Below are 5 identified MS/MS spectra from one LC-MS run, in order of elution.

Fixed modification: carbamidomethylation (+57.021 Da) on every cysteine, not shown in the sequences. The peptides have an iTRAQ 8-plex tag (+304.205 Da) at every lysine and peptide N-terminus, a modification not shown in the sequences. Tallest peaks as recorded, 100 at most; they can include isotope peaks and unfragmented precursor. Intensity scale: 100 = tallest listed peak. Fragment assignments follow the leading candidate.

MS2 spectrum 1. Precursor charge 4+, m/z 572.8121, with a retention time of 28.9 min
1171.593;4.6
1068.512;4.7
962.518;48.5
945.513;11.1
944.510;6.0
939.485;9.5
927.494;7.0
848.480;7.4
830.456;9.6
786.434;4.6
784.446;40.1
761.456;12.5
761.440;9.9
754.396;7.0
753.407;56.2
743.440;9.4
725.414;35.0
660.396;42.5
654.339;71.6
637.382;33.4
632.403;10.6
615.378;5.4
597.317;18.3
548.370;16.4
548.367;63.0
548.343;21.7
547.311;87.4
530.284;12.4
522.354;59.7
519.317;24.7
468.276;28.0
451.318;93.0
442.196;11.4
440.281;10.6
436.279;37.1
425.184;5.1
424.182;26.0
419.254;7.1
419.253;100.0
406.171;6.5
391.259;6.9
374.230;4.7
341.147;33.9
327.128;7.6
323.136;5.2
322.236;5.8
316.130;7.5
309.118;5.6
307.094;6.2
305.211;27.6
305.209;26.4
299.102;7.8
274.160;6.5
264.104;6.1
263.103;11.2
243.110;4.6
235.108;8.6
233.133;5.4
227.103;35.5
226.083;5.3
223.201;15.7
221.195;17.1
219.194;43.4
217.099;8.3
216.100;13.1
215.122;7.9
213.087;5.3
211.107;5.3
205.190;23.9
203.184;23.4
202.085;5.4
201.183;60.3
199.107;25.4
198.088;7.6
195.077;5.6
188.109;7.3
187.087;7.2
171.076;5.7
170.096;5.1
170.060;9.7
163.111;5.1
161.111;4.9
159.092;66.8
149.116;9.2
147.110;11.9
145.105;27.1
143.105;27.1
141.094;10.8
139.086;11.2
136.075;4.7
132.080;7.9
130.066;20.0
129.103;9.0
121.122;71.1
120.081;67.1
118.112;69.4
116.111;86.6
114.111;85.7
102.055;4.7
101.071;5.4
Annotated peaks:
451.318: y1
522.354: y2
637.382: y3
784.446: y4
419.254: b1
547.311: b2
530.284: b2-NH3
391.259: a1
519.317: a2
101.071: immonium Q
305.211: cleaved tag
114.111: reporter ion
116.111: reporter ion
118.112: reporter ion
121.122: reporter ion
Candidates, best first: {"NQVAM(ox)NPTNTIFDAK": "strong"}

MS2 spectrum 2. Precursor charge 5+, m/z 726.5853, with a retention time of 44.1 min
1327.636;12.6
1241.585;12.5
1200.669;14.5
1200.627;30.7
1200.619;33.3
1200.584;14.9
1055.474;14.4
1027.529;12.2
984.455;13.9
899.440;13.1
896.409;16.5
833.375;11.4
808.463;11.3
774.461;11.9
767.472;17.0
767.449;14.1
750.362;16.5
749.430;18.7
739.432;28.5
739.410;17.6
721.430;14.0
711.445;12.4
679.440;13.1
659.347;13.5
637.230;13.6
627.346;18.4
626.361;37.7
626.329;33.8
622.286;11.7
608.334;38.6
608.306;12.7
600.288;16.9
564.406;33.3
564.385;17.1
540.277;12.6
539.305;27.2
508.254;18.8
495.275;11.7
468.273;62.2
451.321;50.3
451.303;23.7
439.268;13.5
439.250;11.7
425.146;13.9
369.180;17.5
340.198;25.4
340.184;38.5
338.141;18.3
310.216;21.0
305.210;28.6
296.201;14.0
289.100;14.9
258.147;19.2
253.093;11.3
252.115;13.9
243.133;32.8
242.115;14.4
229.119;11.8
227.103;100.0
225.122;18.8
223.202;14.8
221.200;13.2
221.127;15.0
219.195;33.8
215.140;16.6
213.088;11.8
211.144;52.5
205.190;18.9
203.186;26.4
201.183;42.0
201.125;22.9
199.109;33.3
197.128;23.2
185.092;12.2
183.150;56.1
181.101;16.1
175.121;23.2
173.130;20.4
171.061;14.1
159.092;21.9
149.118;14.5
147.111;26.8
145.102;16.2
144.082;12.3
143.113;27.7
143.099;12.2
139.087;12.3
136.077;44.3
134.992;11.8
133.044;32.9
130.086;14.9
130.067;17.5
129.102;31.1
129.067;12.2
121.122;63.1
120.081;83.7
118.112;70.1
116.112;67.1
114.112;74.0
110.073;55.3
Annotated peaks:
451.321: y1
564.406: y2
679.440: y3
1200.619: y8
468.273: b1
539.305: b2
626.361: b3
739.432: b4
1027.529: b6
608.334: b3-H2O
721.430: b4-H2O
110.073: immonium H
133.044: immonium C(cam)
136.077: immonium Y
114.112: reporter ion
116.112: reporter ion
118.112: reporter ion
121.122: reporter ion
Candidates, best first: {"YASICQQNGIVPIVEPEILPDGDHDLK": "strong"}

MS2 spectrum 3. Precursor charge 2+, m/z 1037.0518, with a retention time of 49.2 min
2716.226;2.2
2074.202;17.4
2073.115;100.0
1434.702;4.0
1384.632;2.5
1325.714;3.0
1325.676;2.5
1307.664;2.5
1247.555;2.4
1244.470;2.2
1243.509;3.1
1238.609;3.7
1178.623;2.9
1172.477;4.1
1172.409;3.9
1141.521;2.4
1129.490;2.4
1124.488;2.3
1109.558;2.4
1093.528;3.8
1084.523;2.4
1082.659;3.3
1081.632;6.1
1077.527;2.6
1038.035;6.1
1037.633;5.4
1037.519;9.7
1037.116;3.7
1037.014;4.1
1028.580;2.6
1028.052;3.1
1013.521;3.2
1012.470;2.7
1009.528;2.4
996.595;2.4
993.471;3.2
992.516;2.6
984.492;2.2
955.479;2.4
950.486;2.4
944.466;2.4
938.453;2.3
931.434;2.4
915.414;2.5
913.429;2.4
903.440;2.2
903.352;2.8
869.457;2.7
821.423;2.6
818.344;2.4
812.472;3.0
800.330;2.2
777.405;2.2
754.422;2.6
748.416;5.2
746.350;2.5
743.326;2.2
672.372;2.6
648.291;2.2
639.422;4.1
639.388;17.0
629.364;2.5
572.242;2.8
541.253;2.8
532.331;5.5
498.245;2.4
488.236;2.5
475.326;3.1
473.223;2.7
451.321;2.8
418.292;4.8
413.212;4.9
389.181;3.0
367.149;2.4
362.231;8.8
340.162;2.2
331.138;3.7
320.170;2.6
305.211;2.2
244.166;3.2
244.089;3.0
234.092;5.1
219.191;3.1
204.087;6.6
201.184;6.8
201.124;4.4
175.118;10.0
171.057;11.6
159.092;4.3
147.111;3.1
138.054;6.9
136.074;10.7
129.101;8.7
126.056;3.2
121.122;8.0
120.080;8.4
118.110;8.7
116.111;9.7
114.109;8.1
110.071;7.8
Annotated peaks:
175.118: y1
639.388: y5
754.422: y6
1081.632: y9
1325.714: y11
362.231: b1
475.326: b2
532.331: b3
748.416: b5
1093.528: b8
1434.702: b11
1028.052: precursor-H2O(2+)
2073.115: precursor
110.071: immonium H
305.211: cleaved tag
114.109: reporter ion
116.111: reporter ion
118.110: reporter ion
121.122: reporter ion
Candidates, best first: {"GLGTDEDTIIDIITHR": "strong"}

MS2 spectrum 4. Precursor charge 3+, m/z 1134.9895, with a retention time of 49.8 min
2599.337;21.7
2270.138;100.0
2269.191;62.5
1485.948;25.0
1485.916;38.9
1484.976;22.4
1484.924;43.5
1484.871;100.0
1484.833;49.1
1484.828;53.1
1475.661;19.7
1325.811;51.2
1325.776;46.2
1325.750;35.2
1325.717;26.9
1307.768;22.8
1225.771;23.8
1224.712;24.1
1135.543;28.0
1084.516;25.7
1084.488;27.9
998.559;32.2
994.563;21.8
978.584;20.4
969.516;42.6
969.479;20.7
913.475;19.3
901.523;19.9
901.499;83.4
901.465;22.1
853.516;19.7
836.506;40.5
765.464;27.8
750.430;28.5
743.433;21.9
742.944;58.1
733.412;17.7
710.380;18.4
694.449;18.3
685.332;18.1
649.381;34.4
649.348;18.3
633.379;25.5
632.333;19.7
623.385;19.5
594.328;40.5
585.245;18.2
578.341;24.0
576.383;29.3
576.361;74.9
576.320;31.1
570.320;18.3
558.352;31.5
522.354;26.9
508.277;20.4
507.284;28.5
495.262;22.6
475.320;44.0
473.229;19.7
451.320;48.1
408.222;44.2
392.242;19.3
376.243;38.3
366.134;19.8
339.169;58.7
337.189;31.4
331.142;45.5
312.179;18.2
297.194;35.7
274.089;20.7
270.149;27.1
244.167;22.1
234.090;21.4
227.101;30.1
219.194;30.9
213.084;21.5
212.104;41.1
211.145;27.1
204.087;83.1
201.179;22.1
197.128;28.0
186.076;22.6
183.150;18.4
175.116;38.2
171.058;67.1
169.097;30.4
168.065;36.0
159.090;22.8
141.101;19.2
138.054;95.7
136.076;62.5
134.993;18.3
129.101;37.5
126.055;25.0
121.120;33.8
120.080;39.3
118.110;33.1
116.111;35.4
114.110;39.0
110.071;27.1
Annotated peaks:
451.320: y1
522.354: y2
694.449: y4
765.464: y5
836.506: y6
978.584: y8
1484.871: y14
742.944: y14(2+)
376.243: b1
475.320: b2
576.361: b3
901.523: b6
998.559: b7
1224.712: b9
1325.776: b10
558.352: b3-H2O
1307.768: b10-H2O
212.104: internal-PGG
408.222: internal-PPAAA
114.110: reporter ion
116.111: reporter ion
118.110: reporter ion
121.120: reporter ion
Candidates, best first: {"AVTPPMPLLTPATPGGLPPAAAVAAAAATAK": "very strong"}

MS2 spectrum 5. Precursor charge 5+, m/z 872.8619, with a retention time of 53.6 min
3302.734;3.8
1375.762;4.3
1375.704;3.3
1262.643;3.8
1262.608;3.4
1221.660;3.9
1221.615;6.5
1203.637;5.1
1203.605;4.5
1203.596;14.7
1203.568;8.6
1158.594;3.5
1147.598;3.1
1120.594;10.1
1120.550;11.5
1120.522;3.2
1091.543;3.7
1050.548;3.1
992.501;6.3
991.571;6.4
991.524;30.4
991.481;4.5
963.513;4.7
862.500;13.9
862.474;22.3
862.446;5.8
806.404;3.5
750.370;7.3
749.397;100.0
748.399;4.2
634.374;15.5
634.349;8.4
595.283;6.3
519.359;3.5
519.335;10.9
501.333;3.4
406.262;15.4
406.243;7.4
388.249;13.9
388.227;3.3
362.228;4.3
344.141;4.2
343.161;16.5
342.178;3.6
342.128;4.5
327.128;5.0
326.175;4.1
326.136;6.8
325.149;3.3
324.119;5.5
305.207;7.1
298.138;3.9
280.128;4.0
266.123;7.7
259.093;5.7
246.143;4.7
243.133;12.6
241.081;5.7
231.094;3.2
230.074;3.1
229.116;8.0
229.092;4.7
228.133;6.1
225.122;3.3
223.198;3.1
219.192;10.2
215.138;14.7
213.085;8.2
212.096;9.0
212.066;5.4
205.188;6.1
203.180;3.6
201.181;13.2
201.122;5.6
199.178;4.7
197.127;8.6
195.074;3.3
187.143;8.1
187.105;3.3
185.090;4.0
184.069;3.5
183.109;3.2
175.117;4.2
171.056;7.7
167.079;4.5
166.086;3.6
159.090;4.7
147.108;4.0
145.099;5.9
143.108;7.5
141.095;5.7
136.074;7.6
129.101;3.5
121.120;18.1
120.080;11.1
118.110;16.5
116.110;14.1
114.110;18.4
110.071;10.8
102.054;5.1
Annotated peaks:
246.143: y2
406.262: b1
519.335: b2
634.374: b3
749.397: b4
862.474: b5
991.524: b6
1120.550: b7
1221.615: b8
228.133: y2-H2O
229.116: y2-NH3
342.178: y3-H2O
343.161: y3-NH3
501.333: b2-H2O
1203.605: b8-H2O
102.054: immonium E
110.071: immonium H
114.110: reporter ion
116.110: reporter ion
118.110: reporter ion
121.120: reporter ion
Candidates, best first: {"TIDDLEETLASAKEENVEIHQTLDQTLLELNNL": "strong"}

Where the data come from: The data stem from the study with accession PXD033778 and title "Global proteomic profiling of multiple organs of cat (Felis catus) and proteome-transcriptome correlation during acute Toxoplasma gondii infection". Species of origin: Felis catus. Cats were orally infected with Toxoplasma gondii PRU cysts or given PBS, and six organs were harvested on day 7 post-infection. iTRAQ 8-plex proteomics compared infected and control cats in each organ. Digested with trypsin. The mass spectrometer used for acquisition was TripleTOF 5600.